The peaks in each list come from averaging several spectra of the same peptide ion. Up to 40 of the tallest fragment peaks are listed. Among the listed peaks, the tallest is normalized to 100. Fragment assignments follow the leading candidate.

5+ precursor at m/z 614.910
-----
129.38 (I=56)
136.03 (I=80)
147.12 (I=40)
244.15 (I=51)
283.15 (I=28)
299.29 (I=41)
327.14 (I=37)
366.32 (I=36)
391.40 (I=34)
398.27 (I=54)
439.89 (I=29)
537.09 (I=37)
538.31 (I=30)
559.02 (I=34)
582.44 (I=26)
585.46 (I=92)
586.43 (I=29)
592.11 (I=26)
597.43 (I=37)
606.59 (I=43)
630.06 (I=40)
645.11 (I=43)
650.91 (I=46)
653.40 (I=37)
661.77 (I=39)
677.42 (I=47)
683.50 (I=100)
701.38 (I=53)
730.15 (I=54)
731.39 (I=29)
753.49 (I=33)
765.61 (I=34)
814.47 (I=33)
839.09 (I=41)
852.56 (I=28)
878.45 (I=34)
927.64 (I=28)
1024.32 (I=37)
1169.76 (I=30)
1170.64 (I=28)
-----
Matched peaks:
| m/z | ion |
|---|---|
| 136.03 | Y immonium |
| 147.12 | y1 |
| 244.15 | y2 |
| 299.29 | a2 |
| 327.14 | b2 |
| 398.27 | b3 |
| 582.44 | b5 |
| 585.46 | y11 2+ |
| 650.91 | y19 3+ |
| 653.40 | b6 |
| 1024.32 | y20 2+ |
| 1169.76 | y11 |
Likeliest peptide: YYAALAAGGSVPPPHSSGAM(+15.99)PPLGSHVHTPK
Certainty: fairly high
Lower-ranked matches: -

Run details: The biological source of the sample is Zea mays. Peptide fragmentation: HCD. Fragment tolerance: 0.5 m/z.